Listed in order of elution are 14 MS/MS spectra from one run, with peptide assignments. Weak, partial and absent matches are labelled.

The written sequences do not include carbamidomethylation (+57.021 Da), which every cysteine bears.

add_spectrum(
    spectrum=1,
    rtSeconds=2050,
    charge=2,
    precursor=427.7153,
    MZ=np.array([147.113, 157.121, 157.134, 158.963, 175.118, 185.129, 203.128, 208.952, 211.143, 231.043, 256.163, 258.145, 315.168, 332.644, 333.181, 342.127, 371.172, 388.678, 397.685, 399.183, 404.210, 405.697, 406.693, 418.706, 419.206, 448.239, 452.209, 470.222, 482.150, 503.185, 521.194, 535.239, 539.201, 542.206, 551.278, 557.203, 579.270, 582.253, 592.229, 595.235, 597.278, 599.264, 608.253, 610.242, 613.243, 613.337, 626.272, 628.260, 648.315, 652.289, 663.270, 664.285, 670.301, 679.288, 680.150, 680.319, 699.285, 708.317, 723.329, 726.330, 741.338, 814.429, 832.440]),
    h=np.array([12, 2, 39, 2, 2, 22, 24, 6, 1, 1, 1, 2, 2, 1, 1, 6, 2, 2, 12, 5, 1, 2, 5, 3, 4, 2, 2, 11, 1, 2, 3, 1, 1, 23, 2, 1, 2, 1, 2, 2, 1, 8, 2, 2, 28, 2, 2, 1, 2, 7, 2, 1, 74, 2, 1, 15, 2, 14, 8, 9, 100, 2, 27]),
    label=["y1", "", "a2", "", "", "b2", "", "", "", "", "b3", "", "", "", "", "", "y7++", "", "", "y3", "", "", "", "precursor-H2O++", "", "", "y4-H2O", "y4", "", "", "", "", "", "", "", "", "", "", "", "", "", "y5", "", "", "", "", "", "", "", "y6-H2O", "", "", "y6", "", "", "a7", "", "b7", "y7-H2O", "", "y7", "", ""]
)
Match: LAAEATEK plus a sodium ion in place of a proton (+21.982 Da), site not determined
Chance of being right: 90%
Could also be: none found
Species: Bdellovibrio bacteriovorus | Measured neutral mass: 853.416 Da

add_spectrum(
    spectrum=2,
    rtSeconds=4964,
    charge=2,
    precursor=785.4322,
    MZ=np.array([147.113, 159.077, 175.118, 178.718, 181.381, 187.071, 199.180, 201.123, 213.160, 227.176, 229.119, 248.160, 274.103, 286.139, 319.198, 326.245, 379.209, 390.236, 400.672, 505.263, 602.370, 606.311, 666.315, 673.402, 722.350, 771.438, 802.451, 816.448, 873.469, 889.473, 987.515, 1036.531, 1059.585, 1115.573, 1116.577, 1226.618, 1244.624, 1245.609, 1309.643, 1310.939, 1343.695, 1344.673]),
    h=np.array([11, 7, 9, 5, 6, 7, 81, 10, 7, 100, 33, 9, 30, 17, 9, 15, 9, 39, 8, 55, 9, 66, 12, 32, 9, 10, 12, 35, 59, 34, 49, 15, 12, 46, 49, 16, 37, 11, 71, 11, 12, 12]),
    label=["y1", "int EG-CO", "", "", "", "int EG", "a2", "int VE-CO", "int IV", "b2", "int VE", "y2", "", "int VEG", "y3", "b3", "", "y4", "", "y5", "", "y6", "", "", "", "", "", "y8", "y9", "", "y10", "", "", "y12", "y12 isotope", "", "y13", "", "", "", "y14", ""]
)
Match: IIVEGANGPITN(deam)AATK
Chance of being right: 90%
Could also be: none found
Species: Bdellovibrio bacteriovorus | Measured neutral mass: 1568.850 Da

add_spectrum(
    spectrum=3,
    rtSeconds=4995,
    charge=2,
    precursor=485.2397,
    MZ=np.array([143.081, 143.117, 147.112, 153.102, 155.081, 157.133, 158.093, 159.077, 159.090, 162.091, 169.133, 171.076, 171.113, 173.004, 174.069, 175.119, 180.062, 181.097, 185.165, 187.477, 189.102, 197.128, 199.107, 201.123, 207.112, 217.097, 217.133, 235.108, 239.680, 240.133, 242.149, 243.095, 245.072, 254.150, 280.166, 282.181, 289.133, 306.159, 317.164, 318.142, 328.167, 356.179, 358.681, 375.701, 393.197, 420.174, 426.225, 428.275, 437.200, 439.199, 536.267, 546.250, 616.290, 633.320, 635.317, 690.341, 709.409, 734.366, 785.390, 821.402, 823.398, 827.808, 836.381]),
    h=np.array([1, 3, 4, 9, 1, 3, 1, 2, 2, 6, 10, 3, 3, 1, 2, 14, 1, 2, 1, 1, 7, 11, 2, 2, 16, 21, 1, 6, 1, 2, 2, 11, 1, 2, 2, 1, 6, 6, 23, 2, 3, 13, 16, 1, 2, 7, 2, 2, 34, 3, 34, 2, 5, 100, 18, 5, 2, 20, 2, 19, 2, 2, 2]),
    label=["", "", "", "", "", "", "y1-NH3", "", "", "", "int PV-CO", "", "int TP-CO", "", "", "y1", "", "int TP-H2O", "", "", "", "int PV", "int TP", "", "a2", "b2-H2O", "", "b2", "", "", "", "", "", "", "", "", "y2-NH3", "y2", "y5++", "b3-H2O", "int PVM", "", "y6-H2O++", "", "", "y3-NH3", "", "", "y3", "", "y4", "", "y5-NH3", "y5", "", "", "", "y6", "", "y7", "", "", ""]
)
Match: FSTPVMMR picked at isotope +1
Chance of being right: 99%
Could also be: none found
Measured neutral mass: 968.465 Da (M+1 peak)

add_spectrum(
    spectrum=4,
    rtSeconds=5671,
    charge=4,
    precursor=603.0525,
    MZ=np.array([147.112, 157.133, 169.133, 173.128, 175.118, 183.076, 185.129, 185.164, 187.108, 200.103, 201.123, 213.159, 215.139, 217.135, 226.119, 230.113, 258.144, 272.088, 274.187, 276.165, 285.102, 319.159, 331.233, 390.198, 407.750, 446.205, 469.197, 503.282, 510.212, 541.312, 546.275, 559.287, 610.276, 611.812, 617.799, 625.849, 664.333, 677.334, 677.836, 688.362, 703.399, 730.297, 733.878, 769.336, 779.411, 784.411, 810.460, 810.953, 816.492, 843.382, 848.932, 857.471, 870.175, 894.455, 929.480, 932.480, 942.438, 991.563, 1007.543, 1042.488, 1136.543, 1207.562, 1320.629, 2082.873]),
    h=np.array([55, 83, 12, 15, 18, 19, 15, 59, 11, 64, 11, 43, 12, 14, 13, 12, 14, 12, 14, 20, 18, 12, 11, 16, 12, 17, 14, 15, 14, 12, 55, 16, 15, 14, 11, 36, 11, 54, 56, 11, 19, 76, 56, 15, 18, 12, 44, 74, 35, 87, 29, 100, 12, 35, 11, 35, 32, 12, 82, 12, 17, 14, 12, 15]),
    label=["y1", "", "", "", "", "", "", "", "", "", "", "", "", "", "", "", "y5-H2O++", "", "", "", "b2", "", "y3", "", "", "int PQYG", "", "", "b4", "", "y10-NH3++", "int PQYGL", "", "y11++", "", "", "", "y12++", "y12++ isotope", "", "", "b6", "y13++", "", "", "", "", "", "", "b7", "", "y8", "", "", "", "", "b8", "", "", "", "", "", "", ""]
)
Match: M(ox)HPQYGLVIMNNHPNISDAIK picked at isotope +1
Chance of being right: 98%
Could also be: none found
Species: Bdellovibrio bacteriovorus | Measured neutral mass: 2408.181 Da (M+1 peak)

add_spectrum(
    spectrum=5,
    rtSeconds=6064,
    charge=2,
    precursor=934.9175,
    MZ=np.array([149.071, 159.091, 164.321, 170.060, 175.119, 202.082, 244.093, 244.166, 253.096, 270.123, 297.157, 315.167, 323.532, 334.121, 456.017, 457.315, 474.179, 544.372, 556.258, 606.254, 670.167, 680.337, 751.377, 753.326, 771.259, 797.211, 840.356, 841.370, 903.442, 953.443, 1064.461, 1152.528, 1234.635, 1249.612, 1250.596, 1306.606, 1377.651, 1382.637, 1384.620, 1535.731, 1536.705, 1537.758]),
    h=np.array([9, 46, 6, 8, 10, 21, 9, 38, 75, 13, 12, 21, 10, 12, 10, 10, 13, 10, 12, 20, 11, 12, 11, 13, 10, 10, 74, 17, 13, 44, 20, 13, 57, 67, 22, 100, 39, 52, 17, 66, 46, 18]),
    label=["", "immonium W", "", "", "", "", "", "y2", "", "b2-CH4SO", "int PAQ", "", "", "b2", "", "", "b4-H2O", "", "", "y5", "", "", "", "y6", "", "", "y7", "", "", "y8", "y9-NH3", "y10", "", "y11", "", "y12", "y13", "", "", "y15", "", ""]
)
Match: WM(ox)GTAGPAQISFSN(deam)CPK
Chance of being right: 90%
Could also be: W(ox)MGTAGPAQISFSN(deam)CPK (5%)
These differ only in where the modification sits.
Species: Bdellovibrio bacteriovorus | Measured neutral mass: 1867.820 Da

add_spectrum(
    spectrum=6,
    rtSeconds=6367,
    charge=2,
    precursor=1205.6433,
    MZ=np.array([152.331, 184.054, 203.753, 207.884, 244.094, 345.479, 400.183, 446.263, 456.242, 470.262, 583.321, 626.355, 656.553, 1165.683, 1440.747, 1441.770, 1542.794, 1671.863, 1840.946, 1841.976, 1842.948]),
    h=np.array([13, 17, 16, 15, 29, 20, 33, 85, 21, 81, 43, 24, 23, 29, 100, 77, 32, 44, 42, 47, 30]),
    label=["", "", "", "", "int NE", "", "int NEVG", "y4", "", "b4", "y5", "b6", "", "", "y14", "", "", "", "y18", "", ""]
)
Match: IINEVGIETGGANIQFAVHPTTK picked at isotope +1
Chance of being right: 85%
Could also be: none found
Species: Bdellovibrio bacteriovorus | Measured neutral mass: 2409.272 Da (M+1 peak)

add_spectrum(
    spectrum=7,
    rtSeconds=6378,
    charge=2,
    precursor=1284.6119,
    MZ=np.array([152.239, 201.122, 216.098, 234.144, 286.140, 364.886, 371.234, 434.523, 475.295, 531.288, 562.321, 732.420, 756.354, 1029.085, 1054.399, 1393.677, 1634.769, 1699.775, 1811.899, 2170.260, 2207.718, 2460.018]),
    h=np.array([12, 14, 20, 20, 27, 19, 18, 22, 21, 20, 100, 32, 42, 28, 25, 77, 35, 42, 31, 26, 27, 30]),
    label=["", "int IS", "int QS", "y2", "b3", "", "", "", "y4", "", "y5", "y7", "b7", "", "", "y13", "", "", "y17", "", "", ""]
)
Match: VADLNNEISM(ox)ASEEQSTGISQISK picked at isotope +1
Chance of being right: 90%
Could also be: none found
Species: Bdellovibrio bacteriovorus | Measured neutral mass: 2567.209 Da (M+1 peak)

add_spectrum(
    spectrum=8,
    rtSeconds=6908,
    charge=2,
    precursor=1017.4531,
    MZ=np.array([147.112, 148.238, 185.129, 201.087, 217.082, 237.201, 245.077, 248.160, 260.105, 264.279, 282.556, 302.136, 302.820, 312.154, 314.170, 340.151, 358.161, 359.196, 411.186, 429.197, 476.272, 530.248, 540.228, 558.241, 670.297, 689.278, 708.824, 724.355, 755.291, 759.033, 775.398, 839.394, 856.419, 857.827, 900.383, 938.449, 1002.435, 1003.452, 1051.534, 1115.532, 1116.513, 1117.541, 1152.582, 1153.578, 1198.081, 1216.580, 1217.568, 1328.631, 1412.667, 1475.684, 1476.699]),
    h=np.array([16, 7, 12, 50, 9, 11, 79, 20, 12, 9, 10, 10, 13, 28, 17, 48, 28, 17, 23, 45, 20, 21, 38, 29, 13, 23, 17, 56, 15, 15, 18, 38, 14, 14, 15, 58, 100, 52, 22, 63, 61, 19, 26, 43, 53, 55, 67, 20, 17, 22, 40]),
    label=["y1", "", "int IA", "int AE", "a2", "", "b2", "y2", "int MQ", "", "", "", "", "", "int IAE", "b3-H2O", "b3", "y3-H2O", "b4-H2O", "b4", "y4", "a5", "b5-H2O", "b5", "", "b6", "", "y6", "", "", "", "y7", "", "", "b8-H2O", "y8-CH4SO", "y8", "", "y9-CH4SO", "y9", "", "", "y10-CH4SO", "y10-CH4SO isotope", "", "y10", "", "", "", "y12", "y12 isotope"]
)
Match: EDIAEMQTIYDTM(ox)VETK picked at isotope +1
Chance of being right: 90%
Could also be: none found
Measured neutral mass: 2032.892 Da (M+1 peak)

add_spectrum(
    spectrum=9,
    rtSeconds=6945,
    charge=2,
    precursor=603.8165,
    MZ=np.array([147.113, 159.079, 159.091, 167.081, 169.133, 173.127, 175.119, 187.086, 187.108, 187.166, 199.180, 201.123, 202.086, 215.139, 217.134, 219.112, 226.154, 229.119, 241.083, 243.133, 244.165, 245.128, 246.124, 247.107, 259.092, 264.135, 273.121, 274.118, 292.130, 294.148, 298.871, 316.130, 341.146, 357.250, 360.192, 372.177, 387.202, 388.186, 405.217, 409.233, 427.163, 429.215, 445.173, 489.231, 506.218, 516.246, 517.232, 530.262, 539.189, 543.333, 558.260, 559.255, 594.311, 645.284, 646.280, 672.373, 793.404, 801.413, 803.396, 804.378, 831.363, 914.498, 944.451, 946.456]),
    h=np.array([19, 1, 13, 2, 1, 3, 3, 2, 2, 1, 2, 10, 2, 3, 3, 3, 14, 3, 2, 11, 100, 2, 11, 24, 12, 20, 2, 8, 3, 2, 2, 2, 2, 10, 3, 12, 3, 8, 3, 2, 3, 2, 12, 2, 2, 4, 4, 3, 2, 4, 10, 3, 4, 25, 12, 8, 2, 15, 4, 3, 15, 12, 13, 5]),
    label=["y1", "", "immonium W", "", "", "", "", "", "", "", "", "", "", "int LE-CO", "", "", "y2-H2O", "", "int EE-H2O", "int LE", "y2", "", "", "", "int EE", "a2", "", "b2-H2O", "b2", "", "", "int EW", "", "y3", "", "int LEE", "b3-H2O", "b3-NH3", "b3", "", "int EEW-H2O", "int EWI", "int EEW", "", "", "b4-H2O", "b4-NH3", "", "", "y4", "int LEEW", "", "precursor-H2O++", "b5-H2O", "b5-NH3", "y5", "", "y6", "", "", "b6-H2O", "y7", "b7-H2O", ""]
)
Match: QYLEEWIPK picked at isotope +1
Chance of being right: 99%
Could also be: none found
Species: Bdellovibrio bacteriovorus | Measured neutral mass: 1205.618 Da (M+1 peak)

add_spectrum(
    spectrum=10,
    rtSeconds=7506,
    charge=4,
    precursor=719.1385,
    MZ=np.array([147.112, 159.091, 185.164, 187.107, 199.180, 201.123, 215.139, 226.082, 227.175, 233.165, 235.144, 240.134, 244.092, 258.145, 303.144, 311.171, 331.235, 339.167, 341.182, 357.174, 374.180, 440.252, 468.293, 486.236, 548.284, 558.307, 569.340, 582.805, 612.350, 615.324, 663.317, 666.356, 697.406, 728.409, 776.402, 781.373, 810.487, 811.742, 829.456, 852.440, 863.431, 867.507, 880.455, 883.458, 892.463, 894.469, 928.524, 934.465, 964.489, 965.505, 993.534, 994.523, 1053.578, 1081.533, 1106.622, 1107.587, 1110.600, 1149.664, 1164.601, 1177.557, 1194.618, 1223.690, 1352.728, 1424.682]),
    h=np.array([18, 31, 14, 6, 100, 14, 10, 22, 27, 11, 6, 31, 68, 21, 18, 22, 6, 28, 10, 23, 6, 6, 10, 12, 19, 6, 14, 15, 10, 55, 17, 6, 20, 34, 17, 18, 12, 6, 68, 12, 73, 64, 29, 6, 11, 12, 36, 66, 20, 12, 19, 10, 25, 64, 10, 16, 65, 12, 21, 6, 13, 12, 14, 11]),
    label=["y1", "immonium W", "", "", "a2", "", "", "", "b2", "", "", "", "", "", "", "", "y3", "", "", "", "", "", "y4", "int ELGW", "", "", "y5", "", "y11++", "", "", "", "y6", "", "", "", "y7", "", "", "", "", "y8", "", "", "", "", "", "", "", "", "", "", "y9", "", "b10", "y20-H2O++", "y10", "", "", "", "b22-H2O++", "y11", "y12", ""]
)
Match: IISVTQHLDVLNGMELGWGIQTHAIK
Chance of being right: 99%
Could also be: none found
Species: Bdellovibrio bacteriovorus | Measured neutral mass: 2872.525 Da

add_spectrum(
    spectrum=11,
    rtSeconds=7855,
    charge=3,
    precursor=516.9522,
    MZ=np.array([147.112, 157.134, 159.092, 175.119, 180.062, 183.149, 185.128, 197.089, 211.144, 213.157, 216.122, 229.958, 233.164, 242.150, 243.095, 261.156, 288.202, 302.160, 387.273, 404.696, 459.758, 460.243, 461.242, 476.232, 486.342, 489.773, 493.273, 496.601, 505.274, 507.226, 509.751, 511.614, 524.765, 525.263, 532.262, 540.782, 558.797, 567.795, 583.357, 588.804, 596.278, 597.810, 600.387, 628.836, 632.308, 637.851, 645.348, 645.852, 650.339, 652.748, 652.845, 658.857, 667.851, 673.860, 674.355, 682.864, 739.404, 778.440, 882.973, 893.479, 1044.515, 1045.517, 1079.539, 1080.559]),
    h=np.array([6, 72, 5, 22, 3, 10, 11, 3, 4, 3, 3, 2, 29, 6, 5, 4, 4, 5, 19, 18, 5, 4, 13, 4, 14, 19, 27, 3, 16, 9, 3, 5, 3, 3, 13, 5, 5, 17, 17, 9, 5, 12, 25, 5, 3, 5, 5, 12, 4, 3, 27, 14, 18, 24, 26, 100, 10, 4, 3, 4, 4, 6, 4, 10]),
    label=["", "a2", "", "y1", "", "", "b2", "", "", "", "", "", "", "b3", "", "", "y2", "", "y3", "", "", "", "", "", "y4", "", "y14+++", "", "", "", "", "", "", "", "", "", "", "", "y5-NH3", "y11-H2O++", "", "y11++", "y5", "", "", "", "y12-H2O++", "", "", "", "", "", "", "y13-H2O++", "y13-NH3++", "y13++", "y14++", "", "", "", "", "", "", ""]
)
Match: AIGLSEGGLLNVVLR and a calcium ion in place of two protons (+37.947 Da), position not fixed by the fragments
Chance of being right: 90%
Could also be: none found
Species: Bdellovibrio bacteriovorus | Measured neutral mass: 1547.835 Da

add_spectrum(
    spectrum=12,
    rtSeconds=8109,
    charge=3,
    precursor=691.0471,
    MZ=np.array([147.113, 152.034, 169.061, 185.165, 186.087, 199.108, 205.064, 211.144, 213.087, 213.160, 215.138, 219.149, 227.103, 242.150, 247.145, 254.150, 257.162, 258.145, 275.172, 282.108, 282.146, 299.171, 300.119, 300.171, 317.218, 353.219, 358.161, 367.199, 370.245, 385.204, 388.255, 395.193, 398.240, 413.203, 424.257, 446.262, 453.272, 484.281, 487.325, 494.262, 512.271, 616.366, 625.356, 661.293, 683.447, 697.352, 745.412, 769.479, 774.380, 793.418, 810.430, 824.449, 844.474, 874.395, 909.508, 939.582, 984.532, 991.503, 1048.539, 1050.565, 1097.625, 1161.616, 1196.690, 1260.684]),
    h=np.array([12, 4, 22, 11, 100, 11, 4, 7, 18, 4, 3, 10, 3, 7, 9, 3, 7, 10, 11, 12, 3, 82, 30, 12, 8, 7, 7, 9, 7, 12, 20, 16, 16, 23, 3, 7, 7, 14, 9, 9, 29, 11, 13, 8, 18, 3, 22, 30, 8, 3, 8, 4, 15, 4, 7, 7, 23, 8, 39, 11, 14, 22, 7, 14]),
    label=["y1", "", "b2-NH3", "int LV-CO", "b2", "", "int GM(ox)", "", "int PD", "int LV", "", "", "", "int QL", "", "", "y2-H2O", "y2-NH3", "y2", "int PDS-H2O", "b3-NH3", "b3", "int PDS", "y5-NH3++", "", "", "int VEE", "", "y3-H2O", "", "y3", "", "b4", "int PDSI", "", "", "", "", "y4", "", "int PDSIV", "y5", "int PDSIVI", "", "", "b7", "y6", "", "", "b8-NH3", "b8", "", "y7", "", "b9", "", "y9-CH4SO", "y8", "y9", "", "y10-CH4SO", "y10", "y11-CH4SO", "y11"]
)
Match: GQLVPDSIVIGM(ox)VEEVLQK picked at isotope +1
Chance of being right: 99%
Could also be: none found
Species: Bdellovibrio bacteriovorus | Measured neutral mass: 2070.119 Da (M+1 peak)

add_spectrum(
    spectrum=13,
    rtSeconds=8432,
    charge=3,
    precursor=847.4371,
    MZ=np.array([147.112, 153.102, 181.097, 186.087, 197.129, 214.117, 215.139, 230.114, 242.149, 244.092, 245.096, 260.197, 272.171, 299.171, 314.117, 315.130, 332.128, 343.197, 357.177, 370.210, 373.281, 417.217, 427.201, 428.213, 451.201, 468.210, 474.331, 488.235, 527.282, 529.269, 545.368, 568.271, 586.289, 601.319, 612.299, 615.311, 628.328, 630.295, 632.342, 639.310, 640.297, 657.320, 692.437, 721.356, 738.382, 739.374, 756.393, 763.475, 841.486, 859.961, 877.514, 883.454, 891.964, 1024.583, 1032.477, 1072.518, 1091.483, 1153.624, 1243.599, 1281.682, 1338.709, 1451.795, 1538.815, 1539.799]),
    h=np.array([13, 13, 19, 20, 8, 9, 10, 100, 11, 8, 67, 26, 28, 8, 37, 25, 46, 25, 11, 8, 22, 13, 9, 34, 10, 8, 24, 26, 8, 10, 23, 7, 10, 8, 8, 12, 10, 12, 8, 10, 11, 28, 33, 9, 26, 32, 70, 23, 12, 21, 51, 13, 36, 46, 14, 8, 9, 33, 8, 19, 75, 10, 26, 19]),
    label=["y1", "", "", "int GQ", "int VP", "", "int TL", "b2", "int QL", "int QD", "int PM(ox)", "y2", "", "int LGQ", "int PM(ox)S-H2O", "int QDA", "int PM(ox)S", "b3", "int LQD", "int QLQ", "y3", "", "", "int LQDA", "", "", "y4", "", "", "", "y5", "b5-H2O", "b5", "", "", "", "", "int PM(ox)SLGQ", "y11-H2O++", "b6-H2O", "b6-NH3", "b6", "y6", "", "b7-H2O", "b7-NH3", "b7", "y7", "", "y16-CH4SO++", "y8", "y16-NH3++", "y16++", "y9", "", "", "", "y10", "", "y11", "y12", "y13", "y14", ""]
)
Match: TQLQDAVPM(ox)SLGQEFNAFATLLK picked at isotope +2
Chance of being right: 98%
Could also be: none found
Measured neutral mass: 2539.289 Da (M+2 peak)

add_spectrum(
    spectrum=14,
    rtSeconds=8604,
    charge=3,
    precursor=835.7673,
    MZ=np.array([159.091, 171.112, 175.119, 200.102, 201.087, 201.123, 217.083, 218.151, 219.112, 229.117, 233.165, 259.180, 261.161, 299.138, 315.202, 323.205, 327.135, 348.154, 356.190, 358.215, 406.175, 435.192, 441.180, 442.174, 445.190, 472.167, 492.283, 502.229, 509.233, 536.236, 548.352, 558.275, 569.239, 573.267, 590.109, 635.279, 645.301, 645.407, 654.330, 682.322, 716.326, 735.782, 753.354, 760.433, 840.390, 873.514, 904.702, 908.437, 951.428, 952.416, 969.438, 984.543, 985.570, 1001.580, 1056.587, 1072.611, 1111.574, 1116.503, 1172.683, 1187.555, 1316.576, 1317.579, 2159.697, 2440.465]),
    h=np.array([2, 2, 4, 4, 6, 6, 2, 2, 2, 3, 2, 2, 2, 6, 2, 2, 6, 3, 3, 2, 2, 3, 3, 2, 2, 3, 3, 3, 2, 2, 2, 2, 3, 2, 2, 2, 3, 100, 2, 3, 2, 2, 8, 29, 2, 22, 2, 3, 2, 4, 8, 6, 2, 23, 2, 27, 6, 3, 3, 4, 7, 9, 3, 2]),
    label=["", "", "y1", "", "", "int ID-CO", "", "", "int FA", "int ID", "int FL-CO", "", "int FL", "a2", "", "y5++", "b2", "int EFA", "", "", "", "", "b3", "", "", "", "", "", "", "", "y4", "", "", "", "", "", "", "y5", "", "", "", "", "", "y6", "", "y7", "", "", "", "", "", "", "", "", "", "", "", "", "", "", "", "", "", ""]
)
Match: YYNELADEFAAITKIDPFLLR picked at isotope +3
Chance of being right: 50%
Could also be: YYN(deam)ELADEFAAITKIDPFLLR picked at isotope +2 (40%)
Either deamidation, or the instrument picked a heavier isotope.
Species: Bdellovibrio bacteriovorus | Measured neutral mass: 2504.280 Da (M+3 peak)

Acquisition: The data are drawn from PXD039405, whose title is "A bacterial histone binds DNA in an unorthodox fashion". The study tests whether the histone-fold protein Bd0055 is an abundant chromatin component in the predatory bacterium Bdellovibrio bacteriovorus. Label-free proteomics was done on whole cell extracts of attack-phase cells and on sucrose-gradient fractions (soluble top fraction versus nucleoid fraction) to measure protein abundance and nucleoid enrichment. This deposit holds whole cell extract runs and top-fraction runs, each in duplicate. Sample details: organism: Bdellovibrio bacteriovorus; material: cells; extract: whole cell extract; method: Q Exactive, HCD, 120 min gradient. The proteins had been digested by trypsin. Peptides were fragmented with HCD.